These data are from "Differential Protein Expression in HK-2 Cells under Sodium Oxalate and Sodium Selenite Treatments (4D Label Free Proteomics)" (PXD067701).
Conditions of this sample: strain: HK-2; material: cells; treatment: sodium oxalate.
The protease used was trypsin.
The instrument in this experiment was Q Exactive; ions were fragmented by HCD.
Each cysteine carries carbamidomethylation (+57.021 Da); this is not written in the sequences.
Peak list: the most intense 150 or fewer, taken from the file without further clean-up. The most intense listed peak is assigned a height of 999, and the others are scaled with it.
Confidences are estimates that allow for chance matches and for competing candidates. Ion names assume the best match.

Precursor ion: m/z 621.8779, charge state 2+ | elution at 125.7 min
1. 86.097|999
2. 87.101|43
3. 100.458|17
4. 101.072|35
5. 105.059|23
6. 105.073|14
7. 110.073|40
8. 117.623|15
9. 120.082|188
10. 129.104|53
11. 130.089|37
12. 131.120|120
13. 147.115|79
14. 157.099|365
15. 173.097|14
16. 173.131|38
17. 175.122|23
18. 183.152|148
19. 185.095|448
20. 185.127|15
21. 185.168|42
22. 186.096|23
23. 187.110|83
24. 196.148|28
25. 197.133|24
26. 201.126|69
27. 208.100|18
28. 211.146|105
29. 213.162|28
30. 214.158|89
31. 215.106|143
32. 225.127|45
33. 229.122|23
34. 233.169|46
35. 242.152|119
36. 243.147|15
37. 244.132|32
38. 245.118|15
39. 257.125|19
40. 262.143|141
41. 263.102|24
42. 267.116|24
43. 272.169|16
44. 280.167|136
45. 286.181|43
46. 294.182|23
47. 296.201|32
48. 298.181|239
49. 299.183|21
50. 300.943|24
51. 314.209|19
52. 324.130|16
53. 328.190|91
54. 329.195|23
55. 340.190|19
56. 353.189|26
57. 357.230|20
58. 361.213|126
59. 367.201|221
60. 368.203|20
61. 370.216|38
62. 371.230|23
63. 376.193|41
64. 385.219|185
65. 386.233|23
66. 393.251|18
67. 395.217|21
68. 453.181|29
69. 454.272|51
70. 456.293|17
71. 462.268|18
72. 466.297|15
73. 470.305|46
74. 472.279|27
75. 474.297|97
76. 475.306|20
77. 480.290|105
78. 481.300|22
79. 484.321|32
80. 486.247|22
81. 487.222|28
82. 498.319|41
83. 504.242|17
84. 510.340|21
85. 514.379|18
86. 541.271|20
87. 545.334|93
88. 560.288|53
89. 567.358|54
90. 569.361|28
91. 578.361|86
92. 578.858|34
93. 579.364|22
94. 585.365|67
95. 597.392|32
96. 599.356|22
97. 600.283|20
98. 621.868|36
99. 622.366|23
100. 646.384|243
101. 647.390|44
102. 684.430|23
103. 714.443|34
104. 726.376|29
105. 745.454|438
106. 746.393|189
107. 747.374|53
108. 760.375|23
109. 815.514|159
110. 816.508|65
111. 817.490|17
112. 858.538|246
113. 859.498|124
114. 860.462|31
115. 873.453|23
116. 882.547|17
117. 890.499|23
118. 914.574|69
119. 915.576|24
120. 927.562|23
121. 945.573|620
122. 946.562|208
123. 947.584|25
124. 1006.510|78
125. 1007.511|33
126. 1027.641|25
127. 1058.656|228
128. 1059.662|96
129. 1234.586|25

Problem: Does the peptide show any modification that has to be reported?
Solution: None.

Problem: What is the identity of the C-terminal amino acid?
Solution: K, that is, lysine.

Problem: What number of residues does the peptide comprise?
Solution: Peptide length = 12 residues.

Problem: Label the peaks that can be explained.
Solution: immonium L/I = 86.097 | immonium L/I isotope = 87.101 | y1-H2O+ = 129.104 | y1-NH3+ = 130.089 | y1+ = 147.115 | a2+ = 157.099 | internal-LS-CO = 173.131 | internal-PL-CO = 183.152 | b2+ = 185.095 | internal-IV-CO = 185.168 | b2+ isotope = 186.096 | internal-VD-CO = 187.110 | internal-LS = 201.126 | internal-PL = 211.146 | internal-IV = 213.162 | internal-VD = 215.106 | y2-H2O+ = 244.132 | y2-NH3+ = 245.118 | y2+ = 262.143 | b3-H2O+ = 280.167 | internal-TAL = 286.181 | internal-LSI-H2O = 296.201 | b3+ = 298.181 | b3+ isotope = 299.183 | internal-LSI = 314.209 | internal-LVD = 328.190 | internal-LVD isotope = 329.195 | y3+ = 361.213 | b4-H2O+ = 367.201 | b4-H2O+ isotope = 368.203 | b4+ = 385.219 | y4-H2O+ = 456.293 | y4+ = 474.297 | b5-H2O+ = 480.290 | y5+ = 545.334 | y11-H2O++ = 569.361 | y11++ = 578.361 | y11++ isotope = 578.858 | y11++ 2nd isotope = 579.364 | y6+ = 646.384 | y6+ isotope = 647.390 | y7+ = 745.454 | y8+ = 858.538 | b9+ = 882.547 | y9-H2O+ = 927.562 | y9+ = 945.573 | y10+ = 1058.656 | y10+ isotope = 1059.662

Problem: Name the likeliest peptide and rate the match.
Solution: SPLSIVTALVDK
ID confidence: 99%
Alternatives: -

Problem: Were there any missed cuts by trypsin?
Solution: The peptide contains none.

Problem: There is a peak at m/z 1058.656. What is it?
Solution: The peak at m/z 1058.656 is the ion y10+, which here means the last 10 residues (LSIVTALVDK), charge 1+.

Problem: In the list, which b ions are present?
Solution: b2, b3, b4 and b9.